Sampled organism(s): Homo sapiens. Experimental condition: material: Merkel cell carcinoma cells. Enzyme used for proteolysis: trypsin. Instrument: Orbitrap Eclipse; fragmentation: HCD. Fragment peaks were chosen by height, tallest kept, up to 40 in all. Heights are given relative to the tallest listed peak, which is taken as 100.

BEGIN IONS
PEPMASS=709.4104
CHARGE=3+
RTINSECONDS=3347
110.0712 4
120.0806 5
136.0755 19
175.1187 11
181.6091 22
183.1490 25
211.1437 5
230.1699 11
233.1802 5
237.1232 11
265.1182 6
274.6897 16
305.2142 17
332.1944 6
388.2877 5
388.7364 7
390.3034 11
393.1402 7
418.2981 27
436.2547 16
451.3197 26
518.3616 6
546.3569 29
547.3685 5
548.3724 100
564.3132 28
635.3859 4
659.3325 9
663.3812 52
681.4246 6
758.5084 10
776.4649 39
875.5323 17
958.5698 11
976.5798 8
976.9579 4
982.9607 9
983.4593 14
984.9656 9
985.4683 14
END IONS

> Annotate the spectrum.
y1+ +K(+304.21) at 451.3197 | y2+ +P at 548.3724 | y2++ at 274.6897 | y4+ +PI at 758.5084 | b1+ +(+304.21)-M at 436.2547 | b2+ +Q at 564.3132 | b3+ +V at 663.3812 | b4+ +L at 776.4649 | b5+ +V at 875.5323 | b6+ +T at 976.5798 | b6-H2O+ at 958.5698 | a3+ at 635.3859 | int. PI-CO at 183.1490 | int. PI at 211.1437 | int. TY-CO at 237.1232 | int. TY at 265.1182 | int. YGGD at 393.1402 | imm. Y at 136.0755 | cleaved tag at 305.2142

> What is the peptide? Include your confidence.
(+304.21)-MQVLVTYGGDPIPK(+304.21)
Certainty: 0.99
Other candidates: none

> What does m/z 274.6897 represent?
The ion y2++ accounts for m/z 274.6897: the last 2 residues (PK), charge 2+.

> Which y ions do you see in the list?
y1, y2 and y4.